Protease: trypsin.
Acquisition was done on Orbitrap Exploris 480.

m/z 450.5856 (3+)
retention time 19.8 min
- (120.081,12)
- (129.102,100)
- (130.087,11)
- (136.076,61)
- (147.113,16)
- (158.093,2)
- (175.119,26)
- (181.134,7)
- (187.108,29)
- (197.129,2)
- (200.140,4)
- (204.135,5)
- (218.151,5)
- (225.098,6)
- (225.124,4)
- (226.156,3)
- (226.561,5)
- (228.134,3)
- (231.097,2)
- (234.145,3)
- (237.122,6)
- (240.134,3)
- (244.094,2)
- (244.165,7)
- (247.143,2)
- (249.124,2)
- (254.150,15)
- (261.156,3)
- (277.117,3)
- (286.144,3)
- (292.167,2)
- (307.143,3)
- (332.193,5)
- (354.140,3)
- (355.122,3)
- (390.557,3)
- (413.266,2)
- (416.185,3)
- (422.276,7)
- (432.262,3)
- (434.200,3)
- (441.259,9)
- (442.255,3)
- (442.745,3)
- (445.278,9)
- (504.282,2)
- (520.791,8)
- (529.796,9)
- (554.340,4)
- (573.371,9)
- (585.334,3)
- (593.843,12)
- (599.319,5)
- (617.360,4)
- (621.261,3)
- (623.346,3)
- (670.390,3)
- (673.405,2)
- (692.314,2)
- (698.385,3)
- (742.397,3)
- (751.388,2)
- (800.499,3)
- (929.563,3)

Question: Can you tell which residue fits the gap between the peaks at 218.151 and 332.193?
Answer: Here the gap is 114.042, a match for asparagine (N) with its residue mass of 114.043.

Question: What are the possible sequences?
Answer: YKEENIKLNAK
Reliability: secure

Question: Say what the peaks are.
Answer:
129.10,y(1)-H2O+
130.09,y(1)-NH3+
136.08,immonium Y
147.11,y(1)+
200.14,y(2)-H2O+
218.15,y(2)+
292.17,b(2)+
332.19,y(3)+
445.28,y(4)+
520.79,y(9)-H2O++
529.80,y(9)++
573.37,y(5)+
585.33,y(10)-NH3++
593.84,y(10)++
800.50,y(7)+

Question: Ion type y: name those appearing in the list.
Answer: y1, y2, y3, y4, y5, y7, y9 and y10.

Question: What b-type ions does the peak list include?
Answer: b2.

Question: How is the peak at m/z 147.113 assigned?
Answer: Assignment for m/z 147.113: y(1)+, i.e. the last residue (K), charge 1+.

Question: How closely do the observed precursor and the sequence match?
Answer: The theoretical value, m/z 450.5856, yields a relative error of -0.1 ppm.